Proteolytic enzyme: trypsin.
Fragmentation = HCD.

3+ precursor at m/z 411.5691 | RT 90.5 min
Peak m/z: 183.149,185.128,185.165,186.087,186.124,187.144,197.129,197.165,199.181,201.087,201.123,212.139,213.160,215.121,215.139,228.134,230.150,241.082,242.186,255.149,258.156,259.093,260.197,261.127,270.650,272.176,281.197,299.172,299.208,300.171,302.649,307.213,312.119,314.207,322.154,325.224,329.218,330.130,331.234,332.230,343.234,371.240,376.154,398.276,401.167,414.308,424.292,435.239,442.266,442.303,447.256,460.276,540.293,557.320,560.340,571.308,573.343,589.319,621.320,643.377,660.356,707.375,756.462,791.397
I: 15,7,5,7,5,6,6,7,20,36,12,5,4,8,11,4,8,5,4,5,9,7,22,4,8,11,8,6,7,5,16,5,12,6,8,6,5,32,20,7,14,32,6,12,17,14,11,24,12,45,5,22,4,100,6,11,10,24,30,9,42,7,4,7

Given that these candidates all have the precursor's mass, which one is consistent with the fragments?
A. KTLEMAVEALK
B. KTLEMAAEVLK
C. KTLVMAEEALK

(C)
Matches (b and y ions) = 5 for A, 3 for B and 10 for C.

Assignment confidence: high, 99%
Peak assignments:
* 212.139 = b2-H2O
* 230.150 = b2
* 242.186 = y2-H2O
* 260.197 = y2
* 312.119 = int(AEE-H2O)
* 314.207 = y3-NH3
* 325.224 = b3-H2O
* 330.130 = int(AEE)
* 331.234 = y3
* 343.234 = b3
* 401.167 = int(AEEA)
* 414.308 = a4
* 424.292 = b4-H2O
* 442.266 = y4-H2O
* 442.303 = b4
* 460.276 = y4
* 571.308 = y5-H2O
* 573.343 = b5
* 589.319 = y5
* 660.356 = y6
* 791.397 = y7
Likely co-fragmented peptide: LINAIM[Oxidation]LDGKK (3+, m/z 411.24): y3 332.230, y4 447.256, y5 560.340, y6 707.375